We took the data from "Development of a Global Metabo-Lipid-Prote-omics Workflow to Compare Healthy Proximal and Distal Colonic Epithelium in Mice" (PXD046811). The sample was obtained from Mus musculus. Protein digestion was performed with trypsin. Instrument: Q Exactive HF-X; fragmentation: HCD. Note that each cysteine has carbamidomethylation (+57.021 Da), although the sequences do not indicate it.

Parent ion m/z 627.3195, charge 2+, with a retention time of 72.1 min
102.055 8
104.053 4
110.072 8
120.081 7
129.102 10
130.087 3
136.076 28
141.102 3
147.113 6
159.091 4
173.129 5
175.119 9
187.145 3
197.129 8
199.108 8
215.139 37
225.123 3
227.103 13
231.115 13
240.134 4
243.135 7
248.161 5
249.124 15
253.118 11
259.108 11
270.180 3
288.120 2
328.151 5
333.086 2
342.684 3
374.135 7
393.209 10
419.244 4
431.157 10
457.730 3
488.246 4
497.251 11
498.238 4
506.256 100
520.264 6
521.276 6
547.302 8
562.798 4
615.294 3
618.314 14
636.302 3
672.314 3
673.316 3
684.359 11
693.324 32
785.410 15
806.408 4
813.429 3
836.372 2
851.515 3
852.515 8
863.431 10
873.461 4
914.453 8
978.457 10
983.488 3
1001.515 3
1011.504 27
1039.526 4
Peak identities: 175.119 = y1 +R | 419.244 = y3 +ML | 547.302 = y4 +Q | 684.359 = y5 +H | 342.684 = y5^2 | 785.410 = y6 +T | 393.209 = y6^2 | 914.453 = y7 +E | 457.730 = y7^2 | 1011.504 = y8 +P | 506.256 = y8^2 | 562.798 = y9^2 +L | 243.135 = b2 +EL | 497.251 = y8-H2O^2 | 225.123 = b2-H2O | 102.055 = a1 | 215.139 = a2 | 618.314 = prec-H2O^2 | 199.108 = int. PE-CO | 227.103 = int. PE | 328.151 = int. PET | 104.053 = Imm-M | 110.072 = Imm-H
Plausible peptides:
  ELPETHQMLR | 99%
Mods: none; Precursor error: +0.8 ppm; Protein: Short-chain specific acyl-CoA dehydrogenase, mitochondrial (Acads, Q07417); Peptide ends: one end was not made by the enzyme